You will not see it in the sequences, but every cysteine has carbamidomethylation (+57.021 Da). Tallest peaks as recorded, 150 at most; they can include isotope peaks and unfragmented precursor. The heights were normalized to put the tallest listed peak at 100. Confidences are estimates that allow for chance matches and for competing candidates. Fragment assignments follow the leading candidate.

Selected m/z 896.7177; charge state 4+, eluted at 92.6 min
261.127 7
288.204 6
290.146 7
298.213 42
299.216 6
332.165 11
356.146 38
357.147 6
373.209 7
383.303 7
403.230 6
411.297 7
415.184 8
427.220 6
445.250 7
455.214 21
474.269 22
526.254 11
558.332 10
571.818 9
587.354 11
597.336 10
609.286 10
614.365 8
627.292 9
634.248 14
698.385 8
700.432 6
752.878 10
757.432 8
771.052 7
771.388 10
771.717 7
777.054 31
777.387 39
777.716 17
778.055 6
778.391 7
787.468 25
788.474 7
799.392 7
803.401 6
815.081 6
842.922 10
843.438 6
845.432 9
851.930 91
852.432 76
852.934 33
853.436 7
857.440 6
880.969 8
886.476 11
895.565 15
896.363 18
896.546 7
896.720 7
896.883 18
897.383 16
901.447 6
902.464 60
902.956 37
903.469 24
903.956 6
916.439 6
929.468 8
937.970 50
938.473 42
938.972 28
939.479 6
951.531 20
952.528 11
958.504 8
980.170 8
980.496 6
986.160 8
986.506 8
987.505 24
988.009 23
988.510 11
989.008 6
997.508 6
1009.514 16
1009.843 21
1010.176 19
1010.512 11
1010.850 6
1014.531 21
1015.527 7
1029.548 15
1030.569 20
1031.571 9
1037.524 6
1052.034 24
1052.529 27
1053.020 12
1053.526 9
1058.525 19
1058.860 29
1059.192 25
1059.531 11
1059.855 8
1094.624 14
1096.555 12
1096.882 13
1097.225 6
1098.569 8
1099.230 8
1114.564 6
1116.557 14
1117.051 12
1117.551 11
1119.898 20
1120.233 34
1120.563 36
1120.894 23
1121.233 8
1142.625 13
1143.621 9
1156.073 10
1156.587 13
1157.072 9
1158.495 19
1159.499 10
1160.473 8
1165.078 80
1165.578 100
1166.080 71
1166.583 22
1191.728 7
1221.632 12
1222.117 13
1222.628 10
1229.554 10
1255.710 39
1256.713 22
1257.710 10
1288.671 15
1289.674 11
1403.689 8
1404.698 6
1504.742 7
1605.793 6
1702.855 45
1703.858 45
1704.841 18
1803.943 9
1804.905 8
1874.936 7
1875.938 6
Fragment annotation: 290.146 y2; 403.230 y3; 474.269 y4; 587.354 y5; 700.432 y6; 787.468 y7; 1288.671 y11; 1403.689 y12; 1504.742 y13; 752.878 y13^2+; 1605.793 y14; 803.401 y14^2+; 1702.855 y15; 851.930 y15^2+; 902.464 y16^2+; 1874.936 y17; 937.970 y17^2+; 987.505 y18^2+; 1052.034 y19^2+; 1116.557 y20^2+; 1165.078 y21^2+; 777.054 y21^3+; 1221.632 y22^2+; 857.440 y23^3+; 1009.514 y27^3+; 1058.525 y28^3+; 1119.898 y30^3+; 298.213 b3; 411.297 b4; 558.332 b5; 757.432 b7; 886.476 b8; 1014.531 b9; 1142.625 b10; 571.818 b10^2+; 1255.710 b11; 1037.524 b28^3+; 842.922 y15-H2O^2+; 929.468 y17-NH3^2+; 1156.073 y21-H2O^2+; 997.508 b9-NH3; 383.303 a4; 896.720 parent^4+; 261.127 int LM(ox); 332.165 int ALM(ox); 356.146 int PEE; 415.184 int PTTD; 445.250 int LALM(ox); 455.214 int PEEV; 526.254 int PEEVA; 299.216 b3 iso1; 357.147 int PEE iso1; 777.387 y21^3+ iso1; 777.716 y21^3+ iso2; 778.055 y21^3+ iso3; 788.474 y7 iso1; 852.432 y15^2+ iso1; 852.934 y15^2+ iso2; 853.436 y15^2+ iso3; 938.473 y17^2+ iso1; 938.972 y17^2+ iso2; 939.479 y17^2+ iso3; 988.009 y18^2+ iso1; 988.510 y18^2+ iso2; 989.008 y18^2+ iso3; 1009.843 y27^3+ iso1; 1010.176 y27^3+ iso2; 1010.512 y27^3+ iso3; 1015.527 b9 iso1; 1052.529 y19^2+ iso1; 1058.860 y28^3+ iso1; 1059.192 y28^3+ iso2; 1059.531 y28^3+ iso3; 1117.051 y20^2+ iso1; 1117.551 y20^2+ iso2; 1120.233 y30^3+ iso1; 1120.563 y30^3+ iso2; 1120.894 y30^3+ iso3; 1143.621 b10 iso1; 1165.578 y21^2+ iso1; 1166.080 y21^2+ iso2; 1166.583 y21^2+ iso3; 1256.713 b11 iso1; 1257.710 b11 iso2; 1289.674 y11 iso1; 1404.698 y12 iso1; 1703.858 y15 iso1; 1875.938 y17 iso1
Peptide: LLALM(ox)AQEQKLPEEVATPTTDEEKDSLIAIDR
Est. probability: 99%
Modifications: oxidation on M5 | Formula: C154H259N39O56S | Precursor mass error: +2.2 ppm | Share of listed intensity explained: 73% | Bonds covered: 25 of 31 | Protein match: DNA-directed RNA polymerase I subunit RPA1 (POLR1A, O95602) | Location: 341-372

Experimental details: This sample is of Homo sapiens origin. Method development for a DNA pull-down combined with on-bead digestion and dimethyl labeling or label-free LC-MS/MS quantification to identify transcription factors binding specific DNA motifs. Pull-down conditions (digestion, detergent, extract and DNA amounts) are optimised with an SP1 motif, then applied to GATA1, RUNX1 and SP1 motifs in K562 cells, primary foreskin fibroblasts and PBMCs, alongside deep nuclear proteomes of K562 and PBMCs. Sample details: treatment: SP1 motif DNA; method: label-free; digestion: trypsin and LysC. Protease used: trypsin. How were the ions fragmented? By HCD.